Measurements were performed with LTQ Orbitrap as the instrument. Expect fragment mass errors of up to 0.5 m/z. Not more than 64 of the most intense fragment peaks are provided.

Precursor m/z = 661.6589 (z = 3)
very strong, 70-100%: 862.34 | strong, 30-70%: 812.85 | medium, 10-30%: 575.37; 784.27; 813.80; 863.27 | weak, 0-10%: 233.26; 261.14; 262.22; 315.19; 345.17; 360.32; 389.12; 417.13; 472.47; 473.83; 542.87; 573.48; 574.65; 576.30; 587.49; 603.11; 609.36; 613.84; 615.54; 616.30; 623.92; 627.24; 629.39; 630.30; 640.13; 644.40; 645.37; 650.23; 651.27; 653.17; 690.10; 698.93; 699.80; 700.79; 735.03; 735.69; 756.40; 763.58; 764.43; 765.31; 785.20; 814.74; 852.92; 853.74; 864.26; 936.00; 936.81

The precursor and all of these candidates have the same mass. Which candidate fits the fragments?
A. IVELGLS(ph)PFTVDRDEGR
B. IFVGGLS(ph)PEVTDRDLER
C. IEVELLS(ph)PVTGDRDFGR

Option: B; peptide: IFVGGLS(ph)PEVTDRDLER. Count of matched b and y ions: 2 for A, 11 for B and 5 for C.

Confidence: 98%
Fragment assignments:
| m/z | ion |
|---|---|
| 862.34 | y15 2+ |
| 812.85 | y14 2+ or y15-H3PO4 2+ |
| 575.37 | y15 3+ |
| 784.27 | y13 2+ or b14 2+ |
| 417.13 | y3 or b4 |
| 261.14 | b2 |
| 763.58 | y14-H3PO4 2+ |
| 615.54 | y10 2+ |
| 698.93 | y11 2+ |